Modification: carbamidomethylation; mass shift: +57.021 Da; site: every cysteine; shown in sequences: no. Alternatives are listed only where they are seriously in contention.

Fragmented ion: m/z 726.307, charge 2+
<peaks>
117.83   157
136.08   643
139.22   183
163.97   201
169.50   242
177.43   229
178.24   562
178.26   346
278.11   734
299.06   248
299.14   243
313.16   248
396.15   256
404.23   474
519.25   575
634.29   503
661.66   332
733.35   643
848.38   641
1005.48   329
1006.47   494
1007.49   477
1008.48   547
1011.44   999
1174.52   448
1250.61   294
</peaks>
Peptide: YNYYDVN(+0.98)DTGAR - 0.99
Mods: deamidation on N7
Bond coverage: 7 of 11
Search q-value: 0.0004
Precursor neutral mass: 1450.599 Da
Residues whose order the peaks leave open: Y1-N2, T9-R12
What each peak is:
404.23 → y_4
519.25 → y_5
634.29 → y_6
733.35 → y_7
848.38 → y_8
1011.44 → y_9
1174.52 → y_10
278.11 → b_2
136.08 → immonium Y

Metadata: Species sampled: Caenorhabditis elegans. The sample: material: whole body; genotype: wild type; treatment: Escherichia coli OP50 (control); time: 12 h post L4 (young adult); medium: peptone-free medium plates. Digested with trypsin. Peptides were fragmented with HCD and the spectra were recorded on Orbitrap Fusion Lumos.